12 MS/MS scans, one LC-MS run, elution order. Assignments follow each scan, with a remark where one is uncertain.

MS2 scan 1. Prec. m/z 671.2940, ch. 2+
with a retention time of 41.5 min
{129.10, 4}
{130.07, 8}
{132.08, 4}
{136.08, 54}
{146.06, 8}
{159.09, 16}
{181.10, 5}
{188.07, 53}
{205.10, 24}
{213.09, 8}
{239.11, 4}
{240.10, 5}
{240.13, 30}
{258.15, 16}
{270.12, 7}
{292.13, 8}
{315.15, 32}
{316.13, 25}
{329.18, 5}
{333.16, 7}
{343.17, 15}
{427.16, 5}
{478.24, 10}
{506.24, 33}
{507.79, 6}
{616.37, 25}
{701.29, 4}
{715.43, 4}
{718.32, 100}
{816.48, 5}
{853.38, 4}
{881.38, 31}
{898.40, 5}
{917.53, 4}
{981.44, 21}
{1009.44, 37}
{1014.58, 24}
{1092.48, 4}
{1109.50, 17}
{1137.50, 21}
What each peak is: 136.08 [imm Y], 159.09 [imm W], 205.10 [y1], 213.09 [int. PD], 292.13 [int. YQ], 315.15 [y2-H2O], 316.13 [y2-NH3], 333.16 [y2], 343.17 [b3], 478.24 [a4], 506.24 [b4], 701.29 [b6-NH3], 718.32 [b6], 853.38 [a7], 881.38 [b7], 981.44 [a8], 1009.44 [b8], 1109.50 [a9], 1137.50 [b9]
Sequence: RGEYPDYQQW
Reliability: 99%

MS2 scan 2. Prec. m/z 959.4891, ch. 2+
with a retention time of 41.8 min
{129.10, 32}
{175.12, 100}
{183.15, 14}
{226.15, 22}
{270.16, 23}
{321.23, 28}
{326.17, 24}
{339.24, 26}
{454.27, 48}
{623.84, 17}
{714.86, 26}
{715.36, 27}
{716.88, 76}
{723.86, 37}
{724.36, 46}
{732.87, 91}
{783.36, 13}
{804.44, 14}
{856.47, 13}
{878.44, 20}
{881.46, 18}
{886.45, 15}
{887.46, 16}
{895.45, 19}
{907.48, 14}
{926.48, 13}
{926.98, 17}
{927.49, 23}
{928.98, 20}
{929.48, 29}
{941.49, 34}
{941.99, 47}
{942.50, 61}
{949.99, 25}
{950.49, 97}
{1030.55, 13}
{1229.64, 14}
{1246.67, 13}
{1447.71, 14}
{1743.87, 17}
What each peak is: 175.12 [y1], 226.15 [b2], 321.23 [b3-H2O], 326.17 [int. PID], 339.24 [b3], 454.27 [b4], 623.84 [y12²⁺], 723.86 [y13-H2O²⁺], 724.36 [y13-NH3²⁺], 732.87 [y13²⁺], 783.36 [b7-NH3], 886.45 [y16-H2O²⁺], 895.45 [y16²⁺], 950.49 [precursor-H2O²⁺], 1030.55 [y9-NH3], 1229.64 [y12-NH3], 1246.67 [y12], 1447.71 [y13-NH3], 1743.87 [b16]
Sequence: KPIDW[Dioxidation]GAASPAVQSFRR
Reliability: 40%

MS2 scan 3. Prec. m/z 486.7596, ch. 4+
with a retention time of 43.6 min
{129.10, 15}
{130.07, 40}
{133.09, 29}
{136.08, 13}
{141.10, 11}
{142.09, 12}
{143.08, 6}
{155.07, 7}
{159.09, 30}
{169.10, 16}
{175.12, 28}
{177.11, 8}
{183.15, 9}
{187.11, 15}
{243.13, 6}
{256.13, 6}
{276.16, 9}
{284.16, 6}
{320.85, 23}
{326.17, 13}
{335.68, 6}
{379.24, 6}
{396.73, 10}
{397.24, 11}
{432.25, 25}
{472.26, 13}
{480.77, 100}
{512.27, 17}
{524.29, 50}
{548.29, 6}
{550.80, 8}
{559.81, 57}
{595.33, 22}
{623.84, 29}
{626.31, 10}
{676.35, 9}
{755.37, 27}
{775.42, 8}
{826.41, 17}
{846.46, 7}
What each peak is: 141.10 [int. PA-CO], 143.08 [int. AA], 159.09 [imm W], 169.10 [int. PA], 175.12 [y1], 256.13 [int. ASP], 284.16 [b2], 320.85 [y8³⁺], 326.17 [int. PID], 379.24 [b3-H2O], 396.73 [y6²⁺], 397.24 [b3], 432.25 [y7²⁺], 472.26 [y8-NH3²⁺], 480.77 [y8²⁺], 512.27 [b4], 524.29 [y9²⁺], 548.29 [y4-NH3], 550.80 [y10-H2O²⁺], 559.81 [y10²⁺], 595.33 [y11²⁺], 623.84 [y12²⁺], 676.35 [y5-NH3], 755.37 [b6], 775.42 [y6-NH3], 826.41 [b7], 846.46 [y7-NH3]
Sequence: K[Carboxymethyl]PIDWGAASPAVQSFRR
Reliability: 75%

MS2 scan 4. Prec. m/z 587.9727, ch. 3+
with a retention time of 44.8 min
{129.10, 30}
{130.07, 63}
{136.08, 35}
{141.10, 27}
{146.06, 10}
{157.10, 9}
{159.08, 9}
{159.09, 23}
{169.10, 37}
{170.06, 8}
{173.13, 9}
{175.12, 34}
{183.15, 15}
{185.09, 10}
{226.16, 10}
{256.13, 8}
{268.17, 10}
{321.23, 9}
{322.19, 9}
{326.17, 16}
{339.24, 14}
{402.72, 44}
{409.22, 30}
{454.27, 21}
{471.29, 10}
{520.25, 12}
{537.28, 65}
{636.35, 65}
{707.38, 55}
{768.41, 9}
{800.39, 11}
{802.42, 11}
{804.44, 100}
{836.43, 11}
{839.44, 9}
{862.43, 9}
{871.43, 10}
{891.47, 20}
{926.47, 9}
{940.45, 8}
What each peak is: 141.10 [int. PA-CO], 157.10 [int. SP-CO], 159.08 [int. AS], 159.09 [imm W], 169.10 [int. PA], 175.12 [y1], 185.09 [int. SP], 226.16 [b2], 256.13 [int. ASP], 268.17 [int. PAV], 321.23 [b3-H2O], 322.19 [y2], 326.17 [int. PID], 339.24 [b3], 402.72 [y7²⁺], 409.22 [y3], 454.27 [b4], 520.25 [y4-NH3], 537.28 [y4], 636.35 [y5], 707.38 [y6], 800.39 [b7], 804.44 [y7], 871.43 [b8], 891.47 [y8], 940.45 [b9-H2O]
Sequence: KPIDW[Dioxidation]GAASPAVQSFR
Reliability: 85%

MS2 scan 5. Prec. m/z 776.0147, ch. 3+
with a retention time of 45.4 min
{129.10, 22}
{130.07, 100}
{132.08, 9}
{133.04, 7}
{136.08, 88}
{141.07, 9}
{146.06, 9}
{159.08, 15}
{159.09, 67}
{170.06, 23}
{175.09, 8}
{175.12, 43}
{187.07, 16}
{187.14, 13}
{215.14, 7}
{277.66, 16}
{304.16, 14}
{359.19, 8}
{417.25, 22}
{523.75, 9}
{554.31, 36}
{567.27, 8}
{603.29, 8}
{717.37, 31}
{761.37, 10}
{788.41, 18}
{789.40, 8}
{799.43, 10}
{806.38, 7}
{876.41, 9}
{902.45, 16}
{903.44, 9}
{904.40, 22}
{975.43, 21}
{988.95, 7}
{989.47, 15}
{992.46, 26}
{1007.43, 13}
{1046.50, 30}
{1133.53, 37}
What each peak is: 136.08 [imm Y], 159.08 [a2], 159.09 [imm W], 175.12 [y1], 187.07 [b2], 277.66 [y4²⁺], 304.16 [y2], 359.19 [y5²⁺], 417.25 [y3], 523.75 [y9²⁺], 554.31 [y4], 567.27 [y10²⁺], 603.29 [b5], 717.37 [y5], 788.41 [y6], 876.41 [a7], 902.45 [y7], 904.40 [b7], 975.43 [b8], 988.95 [y16²⁺], 1046.50 [y9], 1133.53 [y10]
Sequence: GEYPRWDAW[Dioxidation]SGSNAYHIER
Reliability: 90%

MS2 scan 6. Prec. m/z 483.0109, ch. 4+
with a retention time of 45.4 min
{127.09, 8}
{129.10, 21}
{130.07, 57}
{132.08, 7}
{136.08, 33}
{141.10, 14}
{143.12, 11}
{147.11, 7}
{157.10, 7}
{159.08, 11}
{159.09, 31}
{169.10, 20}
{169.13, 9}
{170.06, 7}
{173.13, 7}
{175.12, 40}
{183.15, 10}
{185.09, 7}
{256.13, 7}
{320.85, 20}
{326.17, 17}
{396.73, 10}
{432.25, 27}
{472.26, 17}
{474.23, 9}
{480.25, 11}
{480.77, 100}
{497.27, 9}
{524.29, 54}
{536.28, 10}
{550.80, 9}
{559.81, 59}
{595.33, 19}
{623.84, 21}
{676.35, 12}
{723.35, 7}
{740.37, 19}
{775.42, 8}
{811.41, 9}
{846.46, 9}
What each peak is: 141.10 [int. PA-CO], 157.10 [int. SP-CO], 159.08 [int. AS], 159.09 [imm W], 169.10 [int. PA], 175.12 [y1], 185.09 [int. SP], 256.13 [int. ASP], 320.85 [y8³⁺], 326.17 [int. PID], 396.73 [y6²⁺], 432.25 [y7²⁺], 472.26 [y8-NH3²⁺], 480.25 [b4-NH3], 480.77 [y8²⁺], 497.27 [b4], 524.29 [y9²⁺], 550.80 [y10-H2O²⁺], 559.81 [y10²⁺], 595.33 [y11²⁺], 623.84 [y12²⁺], 676.35 [y5-NH3], 723.35 [b6-NH3], 740.37 [b6], 775.42 [y6-NH3], 811.41 [b7], 846.46 [y7-NH3]
Sequence: [Carbamyl]-KPIDWGAASPAVQSFRR
Reliability: 60%

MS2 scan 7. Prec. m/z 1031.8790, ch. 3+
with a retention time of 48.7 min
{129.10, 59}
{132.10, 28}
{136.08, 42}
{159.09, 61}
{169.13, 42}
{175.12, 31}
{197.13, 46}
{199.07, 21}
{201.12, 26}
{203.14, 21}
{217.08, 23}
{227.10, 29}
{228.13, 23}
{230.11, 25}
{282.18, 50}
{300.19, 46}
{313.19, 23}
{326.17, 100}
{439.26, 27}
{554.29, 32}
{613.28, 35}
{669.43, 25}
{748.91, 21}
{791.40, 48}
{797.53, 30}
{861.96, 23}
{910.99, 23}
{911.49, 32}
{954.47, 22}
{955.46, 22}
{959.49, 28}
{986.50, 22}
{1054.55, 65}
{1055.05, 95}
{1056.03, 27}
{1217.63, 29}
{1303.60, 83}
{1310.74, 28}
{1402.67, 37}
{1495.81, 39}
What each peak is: 132.10 [y1], 201.12 [b2], 203.14 [y2], 282.18 [b3-H2O], 300.19 [b3], 313.19 [y3-H2O], 326.17 [int. PEV], 439.26 [int. PVEL], 613.28 [int. PEVTGE], 669.43 [b7], 797.53 [b8], 910.99 [b18²⁺], 911.49 [b18²⁺ M+1], 1054.55 [b21²⁺], 1055.05 [b21²⁺ M+1], 1310.74 [b13], 1495.81 [b15]
Sequence: LSVLKGAKPDVSN[Deamidated]GQPEVTGEPVELNTQAL with an M+2 precursor
Reliability: 90%

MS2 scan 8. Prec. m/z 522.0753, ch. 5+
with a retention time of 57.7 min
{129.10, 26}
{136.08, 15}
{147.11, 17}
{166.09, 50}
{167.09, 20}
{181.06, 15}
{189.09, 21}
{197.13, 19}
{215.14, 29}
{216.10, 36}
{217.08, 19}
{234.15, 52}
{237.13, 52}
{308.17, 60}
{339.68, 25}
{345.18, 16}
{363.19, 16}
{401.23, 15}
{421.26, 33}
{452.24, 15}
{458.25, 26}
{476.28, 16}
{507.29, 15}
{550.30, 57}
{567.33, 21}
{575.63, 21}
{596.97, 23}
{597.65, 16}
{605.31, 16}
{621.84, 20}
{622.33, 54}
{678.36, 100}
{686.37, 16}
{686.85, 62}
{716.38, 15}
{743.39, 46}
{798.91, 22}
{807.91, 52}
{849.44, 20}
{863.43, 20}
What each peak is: 129.10 [y1-H2O], 147.11 [y1], 189.09 [int. ES-CO], 216.10 [int. SQ], 217.08 [int. ES], 234.15 [y2], 237.13 [b2], 308.17 [b3], 339.68 [b6²⁺], 345.18 [y3-H2O], 363.19 [y3], 401.23 [int. LRM], 421.26 [b4], 476.28 [y4], 507.29 [y8²⁺], 550.30 [b5], 622.33 [y10²⁺], 678.36 [b6], 686.85 [y11²⁺], 743.39 [y12²⁺], 798.91 [y13-H2O²⁺], 807.91 [y13²⁺], 863.43 [y14-NH3²⁺]
Sequence: VHALEQVSQELETQ[Deamidated]LRMHLESK
Reliability: 90%

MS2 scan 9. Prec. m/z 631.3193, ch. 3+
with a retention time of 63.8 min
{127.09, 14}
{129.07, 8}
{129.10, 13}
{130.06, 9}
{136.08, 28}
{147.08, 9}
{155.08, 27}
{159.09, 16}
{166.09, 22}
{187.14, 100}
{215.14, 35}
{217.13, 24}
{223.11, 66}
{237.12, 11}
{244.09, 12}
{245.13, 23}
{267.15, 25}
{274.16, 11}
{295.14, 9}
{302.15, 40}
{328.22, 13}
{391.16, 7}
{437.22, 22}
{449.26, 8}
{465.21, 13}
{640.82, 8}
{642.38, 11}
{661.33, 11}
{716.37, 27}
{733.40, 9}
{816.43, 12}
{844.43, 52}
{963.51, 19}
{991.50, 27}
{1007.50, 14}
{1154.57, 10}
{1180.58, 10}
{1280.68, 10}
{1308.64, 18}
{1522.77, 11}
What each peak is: 136.08 [imm Y], 187.14 [a2], 215.14 [b2], 223.11 [y2], 302.15 [int. GPF], 391.16 [int. FDQ], 465.21 [int. GPFY], 661.33 [b6-H2O], 716.37 [int. PSRLFD], 1522.77 [b13]
Sequence: TLGPFYPSRLFDQFFG
Reliability: 60%

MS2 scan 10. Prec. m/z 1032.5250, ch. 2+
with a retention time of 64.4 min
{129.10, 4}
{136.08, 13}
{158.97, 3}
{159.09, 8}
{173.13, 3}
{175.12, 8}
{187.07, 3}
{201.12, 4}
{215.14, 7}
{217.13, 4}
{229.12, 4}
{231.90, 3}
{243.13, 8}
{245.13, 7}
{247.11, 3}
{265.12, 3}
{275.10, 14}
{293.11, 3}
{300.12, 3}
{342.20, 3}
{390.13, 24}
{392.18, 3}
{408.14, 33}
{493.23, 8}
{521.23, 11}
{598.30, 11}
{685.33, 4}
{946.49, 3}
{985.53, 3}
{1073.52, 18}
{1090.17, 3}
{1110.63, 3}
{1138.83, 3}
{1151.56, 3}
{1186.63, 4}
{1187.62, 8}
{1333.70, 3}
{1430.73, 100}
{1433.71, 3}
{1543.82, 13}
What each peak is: 136.08 [imm Y], 173.13 [int. LS-CO], 175.12 [y1], 201.12 [int. LS], 215.14 [int. TI], 217.13 [int. PF-CO], 229.12 [int. DL], 245.13 [int. PF], 265.12 [a2], 275.10 [b2-H2O], 293.11 [b2], 342.20 [int. DLL], 390.13 [b3-H2O], 392.18 [int. YDL], 408.14 [b3], 493.23 [a4], 521.23 [b4], 598.30 [y4], 685.33 [y5], 1073.52 [y9], 1430.73 [y12], 1543.82 [y13]
Sequence: EYDLLPFLSSTISPYYR
Reliability: 99%

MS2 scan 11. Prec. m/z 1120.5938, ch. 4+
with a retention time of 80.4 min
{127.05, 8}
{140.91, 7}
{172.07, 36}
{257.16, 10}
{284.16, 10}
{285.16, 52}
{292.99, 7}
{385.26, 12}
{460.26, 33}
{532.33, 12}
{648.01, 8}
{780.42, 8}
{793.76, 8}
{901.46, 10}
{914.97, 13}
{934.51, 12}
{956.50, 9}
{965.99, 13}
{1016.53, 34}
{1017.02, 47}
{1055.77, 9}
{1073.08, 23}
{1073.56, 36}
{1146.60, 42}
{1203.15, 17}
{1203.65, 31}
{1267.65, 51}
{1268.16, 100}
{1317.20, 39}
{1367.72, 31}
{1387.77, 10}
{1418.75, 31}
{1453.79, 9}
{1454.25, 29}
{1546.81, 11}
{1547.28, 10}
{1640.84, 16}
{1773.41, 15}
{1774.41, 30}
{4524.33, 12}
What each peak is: 172.07 [b2], 257.16 [a3], 285.16 [b3], 460.26 [y3], 780.42 [b8-NH3], 914.97 [b19-H2O²⁺], 934.51 [b9], 965.99 [y15²⁺], 1016.53 [y16²⁺], 1017.02 [y16²⁺ M+1], 1073.08 [y17²⁺], 1146.60 [y18²⁺], 1203.15 [y19²⁺], 1203.65 [y19²⁺ M+1], 1267.65 [y20²⁺], 1268.16 [y20²⁺ M+1], 1317.20 [y21²⁺], 1367.72 [y22²⁺], 1387.77 [b14], 1546.81 [y26²⁺], 1773.41 [y31²⁺]
Sequence: GNLALNTLHPAVSVGQ[Deamidated]ATTVEIFLTLQFVLC[Carbamidomethyl]IFATYDERR
Reliability: 60%
Competing matches: GNLALNTLHPAVSVGQATTVEIFLTLQFVLC[Carbamidomethyl]IFATYDERR with an M+1 precursor, 30%

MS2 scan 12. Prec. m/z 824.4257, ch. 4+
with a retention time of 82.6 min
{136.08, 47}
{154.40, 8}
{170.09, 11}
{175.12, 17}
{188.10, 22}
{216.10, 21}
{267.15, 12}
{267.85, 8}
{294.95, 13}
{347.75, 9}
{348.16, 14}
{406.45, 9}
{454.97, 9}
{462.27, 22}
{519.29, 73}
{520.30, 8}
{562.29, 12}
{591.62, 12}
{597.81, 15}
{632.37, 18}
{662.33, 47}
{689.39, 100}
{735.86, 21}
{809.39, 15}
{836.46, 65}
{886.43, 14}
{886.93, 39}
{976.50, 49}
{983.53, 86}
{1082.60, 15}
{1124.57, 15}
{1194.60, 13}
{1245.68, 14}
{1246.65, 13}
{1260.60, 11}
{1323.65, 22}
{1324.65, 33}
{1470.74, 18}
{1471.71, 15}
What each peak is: 136.08 [imm Y], 175.12 [y1], 188.10 [a2], 216.10 [b2], 348.16 [int. FAE], 462.27 [y4], 519.29 [y5], 562.29 [b9²⁺], 597.81 [b10²⁺], 632.37 [y6], 662.33 [b11²⁺], 689.39 [y7], 735.86 [b12²⁺], 809.39 [b13²⁺], 836.46 [y8], 886.43 [b15-H2O²⁺], 886.93 [b15-NH3²⁺], 976.50 [b8], 983.53 [y9], 1082.60 [y10], 1194.60 [b10], 1245.68 [y11], 1323.65 [b11], 1324.65 [b11 M+1], 1470.74 [b12]
Sequence: [Carbamidomethyl]-SASFWRAIFAEFFATLFYVFFGLGSSLR
Reliability: 40%

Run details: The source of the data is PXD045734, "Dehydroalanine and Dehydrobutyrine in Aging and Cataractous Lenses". Biological source: Homo sapiens. Recorded for this sample: material: lens fiber cells; extract: urea-insoluble fraction; lens region: outer nucleus. Protease for the digest: trypsin. The measurements used Q Exactive as the mass spectrometer and HCD for fragmentation.